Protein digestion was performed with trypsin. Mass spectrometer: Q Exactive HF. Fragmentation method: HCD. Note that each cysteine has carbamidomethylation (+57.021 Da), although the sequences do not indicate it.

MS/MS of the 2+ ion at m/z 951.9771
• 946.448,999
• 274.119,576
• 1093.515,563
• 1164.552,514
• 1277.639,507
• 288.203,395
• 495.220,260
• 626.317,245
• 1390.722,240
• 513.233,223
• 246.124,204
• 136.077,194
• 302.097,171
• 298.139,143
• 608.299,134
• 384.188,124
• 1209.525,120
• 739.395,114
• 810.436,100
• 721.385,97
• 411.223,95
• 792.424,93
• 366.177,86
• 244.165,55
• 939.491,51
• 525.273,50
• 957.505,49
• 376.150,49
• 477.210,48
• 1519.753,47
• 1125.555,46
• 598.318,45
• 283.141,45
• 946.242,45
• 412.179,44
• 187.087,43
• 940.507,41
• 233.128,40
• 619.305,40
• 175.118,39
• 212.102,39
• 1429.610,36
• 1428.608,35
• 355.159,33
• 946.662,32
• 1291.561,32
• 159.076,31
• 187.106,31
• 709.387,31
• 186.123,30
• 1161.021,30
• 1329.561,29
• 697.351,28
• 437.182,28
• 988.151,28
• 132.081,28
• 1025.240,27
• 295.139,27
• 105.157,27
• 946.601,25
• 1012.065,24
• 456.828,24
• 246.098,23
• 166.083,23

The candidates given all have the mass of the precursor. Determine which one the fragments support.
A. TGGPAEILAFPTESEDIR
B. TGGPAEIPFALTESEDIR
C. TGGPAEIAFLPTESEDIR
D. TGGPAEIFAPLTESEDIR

A - TGGPAEILAFPTESEDIR. Number of matched b and y ions: 16 for A, 10 for B, 13 for C and 10 for D.

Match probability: 0.99
Identified fragments:
* 159.076 = b2
* 175.118 = y1
* 212.102 = internal GGP
* 283.141 = internal GGPA
* 288.203 = y2
* 295.139 = b4-H2O
* 298.139 = internal PAE
* 355.159 = internal GPAE
* 366.177 = b5-H2O
* 384.188 = b5
* 411.223 = internal PAEI
* 495.220 = b6-H2O
* 513.233 = b6
* 598.318 = a7
* 608.299 = b7-H2O
* 619.305 = y5
* 626.317 = b7
* 721.385 = b8-H2O
* 739.395 = b8
* 792.424 = b9-H2O
* 810.436 = b9
* 939.491 = b10-H2O
* 946.448 = y8
* 957.505 = b10
* 1093.515 = y9
* 1164.552 = y10
* 1277.639 = y11
* 1390.722 = y12
* 1519.753 = y13